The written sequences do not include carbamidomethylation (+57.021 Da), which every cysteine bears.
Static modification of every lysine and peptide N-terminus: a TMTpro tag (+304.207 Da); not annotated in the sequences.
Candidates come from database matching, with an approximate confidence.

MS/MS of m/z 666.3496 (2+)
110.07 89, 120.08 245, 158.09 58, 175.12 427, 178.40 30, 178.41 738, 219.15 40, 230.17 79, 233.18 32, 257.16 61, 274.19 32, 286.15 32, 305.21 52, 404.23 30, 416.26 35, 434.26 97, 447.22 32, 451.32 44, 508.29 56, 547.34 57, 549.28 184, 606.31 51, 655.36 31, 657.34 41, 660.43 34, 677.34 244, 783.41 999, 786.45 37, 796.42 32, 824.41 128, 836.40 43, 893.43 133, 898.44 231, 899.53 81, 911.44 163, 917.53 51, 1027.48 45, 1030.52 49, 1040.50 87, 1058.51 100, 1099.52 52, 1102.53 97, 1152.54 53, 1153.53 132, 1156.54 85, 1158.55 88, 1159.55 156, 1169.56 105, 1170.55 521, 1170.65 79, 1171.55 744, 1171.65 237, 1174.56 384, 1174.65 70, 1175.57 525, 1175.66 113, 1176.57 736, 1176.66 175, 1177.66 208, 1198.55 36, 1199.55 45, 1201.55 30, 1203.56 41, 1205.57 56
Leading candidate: EDGAFSFVR
How sure: confident
PTMs: only the fixed ones
Formula: C54[13C]7H91N13[15N]2O18
Monoisotopic mass: 1330.6842 Da
Share of listed intensity explained: 36%
Backbone bonds with an ion: 8 of 8
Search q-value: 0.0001
From protein: Sorting nexin-17 (SNX17, Q15036)
Residues: 169-177
Organism: Homo sapiens
Neutral mass: 1330.685 Da
Order not fixed by the main ion series: none
Peak annotations:
  783.41 y7
  175.12 y1
  120.08 F immonium
  677.34 b4
  898.44 y8
  549.28 b2
  911.44 b6
  893.43 b6-18
  824.41 b5
  1058.51 b7
  434.26 b1
  1040.50 b7-18
  257.16 y2-17
  158.09 y1-17
  508.29 y4
  305.21 whole tag
  606.31 b3
  1030.52 a7
  657.34 precursor-18(2+)
  274.19 y2
  796.42 a5
  655.36 y5
  404.23 y3-17
Likely co-fragmented peptide: EILQEIQR (2+), giving y3 416.26, b2 547.34, b3 660.43, y6 786.45, y7 899.53, b5 917.53

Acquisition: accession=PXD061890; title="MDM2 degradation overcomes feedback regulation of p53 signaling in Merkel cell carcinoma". The sample analysed here came from Homo sapiens. The peptides result from digestion with trypsin. MS/MS on Orbitrap Fusion Lumos, fragmentation by HCD.